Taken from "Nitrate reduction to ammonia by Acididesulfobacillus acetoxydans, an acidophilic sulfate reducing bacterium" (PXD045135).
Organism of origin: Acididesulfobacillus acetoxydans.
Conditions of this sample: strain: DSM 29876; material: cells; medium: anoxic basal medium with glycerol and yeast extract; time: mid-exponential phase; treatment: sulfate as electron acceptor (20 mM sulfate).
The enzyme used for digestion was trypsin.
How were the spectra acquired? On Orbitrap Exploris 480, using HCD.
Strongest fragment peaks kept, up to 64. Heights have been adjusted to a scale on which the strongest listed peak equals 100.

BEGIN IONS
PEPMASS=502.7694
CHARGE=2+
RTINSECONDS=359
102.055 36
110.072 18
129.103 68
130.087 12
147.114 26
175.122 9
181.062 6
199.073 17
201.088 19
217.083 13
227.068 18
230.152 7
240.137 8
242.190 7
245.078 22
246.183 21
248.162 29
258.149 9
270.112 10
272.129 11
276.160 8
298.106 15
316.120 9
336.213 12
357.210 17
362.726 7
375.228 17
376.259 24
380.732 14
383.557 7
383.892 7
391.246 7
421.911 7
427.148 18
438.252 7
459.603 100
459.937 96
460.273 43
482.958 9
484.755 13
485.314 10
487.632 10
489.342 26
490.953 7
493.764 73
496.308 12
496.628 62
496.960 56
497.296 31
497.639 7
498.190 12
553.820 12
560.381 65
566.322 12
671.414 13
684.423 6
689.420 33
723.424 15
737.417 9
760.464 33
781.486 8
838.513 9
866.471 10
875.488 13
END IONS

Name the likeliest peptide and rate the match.
EDAEALKTK [0.99]

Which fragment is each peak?
102.055: a1
129.103: y1-H2O
130.087: y1-NH3
147.114: y1
217.083: a2
227.068: b2-H2O
230.152: y2-H2O
245.078: b2
248.162: y2
298.106: b3-H2O
316.120: b3
336.213: y6-H2O 2+
376.259: y3
380.732: y7 2+
427.148: b4-H2O
438.252: y8 2+
489.342: y4
493.764: p-H2O 2+
498.190: b5-H2O
560.381: y5
671.414: y6-H2O
689.420: y6
760.464: y7
875.488: y8

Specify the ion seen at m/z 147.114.
m/z 147.114 is due to y1, that is, the last residue (K), charge 1+.

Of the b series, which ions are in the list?
b2 and b3.